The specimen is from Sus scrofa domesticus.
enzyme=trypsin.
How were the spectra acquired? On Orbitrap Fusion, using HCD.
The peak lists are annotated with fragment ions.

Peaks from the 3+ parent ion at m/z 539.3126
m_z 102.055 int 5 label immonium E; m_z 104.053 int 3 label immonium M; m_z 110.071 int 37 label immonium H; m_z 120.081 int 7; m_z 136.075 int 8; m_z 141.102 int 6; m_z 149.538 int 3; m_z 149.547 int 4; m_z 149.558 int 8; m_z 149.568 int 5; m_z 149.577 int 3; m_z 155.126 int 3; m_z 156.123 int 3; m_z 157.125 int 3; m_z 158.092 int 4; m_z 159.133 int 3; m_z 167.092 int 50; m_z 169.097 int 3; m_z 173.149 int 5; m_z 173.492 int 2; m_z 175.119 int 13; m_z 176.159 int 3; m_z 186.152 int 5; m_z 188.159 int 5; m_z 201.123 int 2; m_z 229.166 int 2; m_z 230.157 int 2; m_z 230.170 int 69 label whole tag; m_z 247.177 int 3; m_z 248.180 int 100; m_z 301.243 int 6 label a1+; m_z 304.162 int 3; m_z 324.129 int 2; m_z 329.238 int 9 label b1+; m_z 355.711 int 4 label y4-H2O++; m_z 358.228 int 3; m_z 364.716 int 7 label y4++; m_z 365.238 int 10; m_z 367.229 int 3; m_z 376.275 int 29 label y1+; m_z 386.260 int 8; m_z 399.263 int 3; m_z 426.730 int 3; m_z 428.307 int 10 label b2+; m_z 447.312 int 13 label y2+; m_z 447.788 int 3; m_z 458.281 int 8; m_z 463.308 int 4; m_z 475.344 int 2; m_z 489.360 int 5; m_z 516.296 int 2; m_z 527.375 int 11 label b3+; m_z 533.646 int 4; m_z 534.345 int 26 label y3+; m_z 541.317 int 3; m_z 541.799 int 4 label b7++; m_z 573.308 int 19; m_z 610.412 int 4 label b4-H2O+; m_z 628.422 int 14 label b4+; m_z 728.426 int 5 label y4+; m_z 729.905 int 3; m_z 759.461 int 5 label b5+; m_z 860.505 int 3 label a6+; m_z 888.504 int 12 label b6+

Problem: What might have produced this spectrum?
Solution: (+229.16)-VVVTMEH(+57.02)SAK(+229.16), highly likely, 90%

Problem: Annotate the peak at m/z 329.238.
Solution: m/z 329.238 represents b1+, namely the first residue (V), charge 1+.

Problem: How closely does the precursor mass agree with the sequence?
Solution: Calculated m/z: 539.3129; error: -0.6 ppm.

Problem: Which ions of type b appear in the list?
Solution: b1, b2, b3, b4, b5, b6 and b7.